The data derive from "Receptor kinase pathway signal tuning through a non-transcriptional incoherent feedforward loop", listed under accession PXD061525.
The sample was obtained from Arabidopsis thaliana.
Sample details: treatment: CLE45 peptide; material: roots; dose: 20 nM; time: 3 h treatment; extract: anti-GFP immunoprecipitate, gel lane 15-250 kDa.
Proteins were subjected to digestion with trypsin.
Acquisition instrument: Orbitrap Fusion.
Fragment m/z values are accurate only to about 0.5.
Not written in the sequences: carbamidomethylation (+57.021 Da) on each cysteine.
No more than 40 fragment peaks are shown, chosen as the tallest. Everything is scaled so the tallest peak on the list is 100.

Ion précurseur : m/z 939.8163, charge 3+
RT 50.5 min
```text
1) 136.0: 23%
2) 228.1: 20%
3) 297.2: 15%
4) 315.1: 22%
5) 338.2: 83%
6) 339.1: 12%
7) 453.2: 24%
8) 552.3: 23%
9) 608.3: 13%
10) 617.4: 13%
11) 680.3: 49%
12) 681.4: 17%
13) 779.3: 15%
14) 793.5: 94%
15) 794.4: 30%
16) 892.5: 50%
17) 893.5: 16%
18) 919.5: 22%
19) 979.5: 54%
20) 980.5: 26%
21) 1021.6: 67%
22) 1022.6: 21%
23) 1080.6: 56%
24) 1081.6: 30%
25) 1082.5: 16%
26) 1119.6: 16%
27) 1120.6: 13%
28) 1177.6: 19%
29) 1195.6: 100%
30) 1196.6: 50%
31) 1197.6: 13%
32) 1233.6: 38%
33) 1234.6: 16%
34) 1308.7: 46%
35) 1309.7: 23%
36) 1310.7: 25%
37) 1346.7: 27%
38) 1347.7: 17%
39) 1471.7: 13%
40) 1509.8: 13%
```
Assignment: INSISDKPTYGGLYLDTSVLQVDYR
Confidence: 99%
Modified residues: none; Theoretical neutral mass: 2816.4232 Da; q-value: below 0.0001; Neutral mass: 2816.427 Da; Order not fixed by the main ion series: I1-N2, I4-Y10, Y24-R25
Fragment ions: 1195.6 (y10) | 793.5 (y6) | 338.2 (y2) | 1021.6 (y18-H2O^2+) | 1080.6 (y9) | 979.5 (y8) | 1196.6 (y10 isotope) | 892.5 (y7) | 680.3 (y5) | 1308.7 (y11) | 1233.6 (b12) | 1081.6 (y9 isotope) | 794.4 (y6 isotope) | 1346.7 (b13) | 980.5 (y8 isotope) | 453.2 (y3) | 552.3 (y4) | 1309.7 (y11 isotope) | 136.0 (Y immonium) | 315.1 (b3) | 228.1 (b2) | 1177.6 (y10-H2O) | 1347.7 (b13 isotope) | 681.4 (y5 isotope) | 893.5 (y7 isotope) | 1234.6 (b12 isotope) | 1119.6 (b10) | 297.2 (b3-H2O) | 1471.7 (y12) | 1120.6 (b10 isotope) | 1509.8 (b14) | 617.4 (b12^2+) | 608.3 (b12-H2O^2+)